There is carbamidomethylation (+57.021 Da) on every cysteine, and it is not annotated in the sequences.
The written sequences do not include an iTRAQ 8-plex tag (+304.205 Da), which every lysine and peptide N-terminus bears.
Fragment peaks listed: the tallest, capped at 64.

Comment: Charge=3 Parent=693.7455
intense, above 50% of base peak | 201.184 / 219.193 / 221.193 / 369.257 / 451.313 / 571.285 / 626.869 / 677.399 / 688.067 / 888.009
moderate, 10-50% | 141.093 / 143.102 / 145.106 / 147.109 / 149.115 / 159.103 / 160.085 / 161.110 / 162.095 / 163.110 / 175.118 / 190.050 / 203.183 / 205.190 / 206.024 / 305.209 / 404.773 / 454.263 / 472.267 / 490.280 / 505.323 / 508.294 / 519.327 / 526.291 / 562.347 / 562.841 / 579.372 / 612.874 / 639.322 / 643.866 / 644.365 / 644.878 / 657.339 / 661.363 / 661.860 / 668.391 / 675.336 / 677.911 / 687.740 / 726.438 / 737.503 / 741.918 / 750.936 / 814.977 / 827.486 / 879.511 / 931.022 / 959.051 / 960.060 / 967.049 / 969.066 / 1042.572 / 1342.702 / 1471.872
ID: KATQSQTFQK (prob. 99%)
Matched intensity: 37% | Measured neutral mass: 2078.215 Da
Assigned peaks:
* 451.313 = y1
* 688.067 = parent-NH3 3+
* 369.257 = b1 2+
* 626.869 = b6 2+
* 677.399 = b7 2+
* 404.773 = b2 2+
* 519.327 = b4 2+
* 668.391 = b7-H2O 2+
* 726.438 = y3
* 827.486 = y4
* 579.372 = y2
* 305.209 = tag ion
* 562.841 = b5 2+
* 562.347 = y2-NH3
* 687.740 = parent-H2O 3+
* 750.936 = b8 2+
* 677.911 = b7 2+ M+1
* 737.503 = b1
* 741.918 = b8-H2O 2+
* 1042.572 = y6
* 1342.702 = y9

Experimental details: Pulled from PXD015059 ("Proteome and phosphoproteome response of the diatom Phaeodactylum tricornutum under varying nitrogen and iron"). Sample species: Phaeodactylum tricornutum. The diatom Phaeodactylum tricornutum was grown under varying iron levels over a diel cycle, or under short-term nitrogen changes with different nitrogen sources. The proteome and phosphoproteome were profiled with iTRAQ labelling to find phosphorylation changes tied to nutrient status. Experimental condition: material: cells; fraction: fraction 4. Spectrometer: LTQ Orbitrap Velos.